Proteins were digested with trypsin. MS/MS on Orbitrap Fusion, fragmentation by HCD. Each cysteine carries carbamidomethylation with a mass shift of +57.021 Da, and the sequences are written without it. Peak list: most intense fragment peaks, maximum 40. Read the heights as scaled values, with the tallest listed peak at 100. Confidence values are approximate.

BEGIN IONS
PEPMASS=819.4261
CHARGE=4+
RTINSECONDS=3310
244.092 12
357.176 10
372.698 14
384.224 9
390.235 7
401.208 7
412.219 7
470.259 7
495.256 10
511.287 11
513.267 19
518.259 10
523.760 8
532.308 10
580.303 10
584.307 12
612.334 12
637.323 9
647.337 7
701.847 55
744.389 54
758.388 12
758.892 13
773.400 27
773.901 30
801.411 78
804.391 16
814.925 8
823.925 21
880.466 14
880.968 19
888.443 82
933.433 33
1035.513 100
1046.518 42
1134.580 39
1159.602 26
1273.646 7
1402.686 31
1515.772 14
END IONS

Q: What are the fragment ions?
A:
y4 390.235
y6 +AA 532.308
y7 +D 647.337
y8 +P 744.389
y8++ 372.698
y9 +G 801.411
y9++ 401.208
y10 +S 888.443
y11 +F 1035.513
y11++ 518.259
y12 +V 1134.580
y17++ 773.400
y18++ +T 823.925
y19++ +L 880.466
b4 384.224
b5 +E 513.267
b6 +A 584.307
b8 +GY 804.391
b9 +E 933.433
b10 +L 1046.518
b11 +L 1159.602
b12 +N 1273.646
b13 +E 1402.686
b14 +L 1515.772
b5-H2O 495.256
precursor-H2O++++ 814.925
internal NE 244.092
internal LNE 357.176
internal ELLN 470.259
y17++ iso1 773.901
y19++ iso1 880.968

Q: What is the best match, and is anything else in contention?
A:
* IAAQEAGYELLNELLTGPSGLVFSGPDAAATAK 99%